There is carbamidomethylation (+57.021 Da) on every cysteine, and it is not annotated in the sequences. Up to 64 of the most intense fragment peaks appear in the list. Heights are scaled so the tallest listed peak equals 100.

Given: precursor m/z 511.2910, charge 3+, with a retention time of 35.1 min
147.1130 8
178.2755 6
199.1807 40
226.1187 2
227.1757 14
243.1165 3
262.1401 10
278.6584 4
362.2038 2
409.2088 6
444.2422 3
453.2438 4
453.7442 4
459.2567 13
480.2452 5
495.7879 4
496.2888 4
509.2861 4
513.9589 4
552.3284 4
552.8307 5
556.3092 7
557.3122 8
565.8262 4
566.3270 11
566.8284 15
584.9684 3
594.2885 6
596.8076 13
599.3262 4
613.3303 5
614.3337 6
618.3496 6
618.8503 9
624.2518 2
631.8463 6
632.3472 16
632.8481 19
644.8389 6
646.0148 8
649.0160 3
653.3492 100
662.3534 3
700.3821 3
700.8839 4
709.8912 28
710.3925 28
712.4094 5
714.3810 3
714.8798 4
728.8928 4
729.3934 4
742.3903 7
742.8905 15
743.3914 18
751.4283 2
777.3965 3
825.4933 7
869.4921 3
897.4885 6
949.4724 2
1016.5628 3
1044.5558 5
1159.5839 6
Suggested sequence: LLLSRGANINAFDK, 99%
Formula: C68H114N20O20; Error: -0.4 ppm; Backbone bonds with an ion: 10 of 13; Observed mass: 1530.851 Da; Stretches of unproven order: S4-R5, G6-N8
Peak labels: {"y1": 147.1130, "a2": 199.1807, "b2": 227.1757, "y2": 262.1401, "y3": 409.2088, "y4": 480.2452, "y5": 594.2885, "y11++": 596.8076, "y12-NH3++": 644.8389, "y12++": 653.3492, "y13-H2O++": 700.8839, "y13++": 709.8912, "y13++ M+1": 710.3925, "b8": 825.4933, "y9": 949.4724}
Further peaks fit a co-eluting peptide: NRSLYRNILMYGPPGTGK [z=4] - y4 362.2038, y5 459.2567, y6 556.3092, y7 613.3303

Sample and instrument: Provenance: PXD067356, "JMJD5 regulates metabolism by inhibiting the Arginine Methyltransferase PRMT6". The study covers Homo sapiens and Mus musculus. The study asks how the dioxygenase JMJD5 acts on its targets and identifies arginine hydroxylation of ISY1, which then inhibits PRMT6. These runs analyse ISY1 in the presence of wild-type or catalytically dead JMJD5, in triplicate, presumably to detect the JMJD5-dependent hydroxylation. Sample conditions: genotype: JMJD5 wild type. Cleaved with trypsin. The measurements used Orbitrap Fusion Lumos as the mass spectrometer and HCD for fragmentation.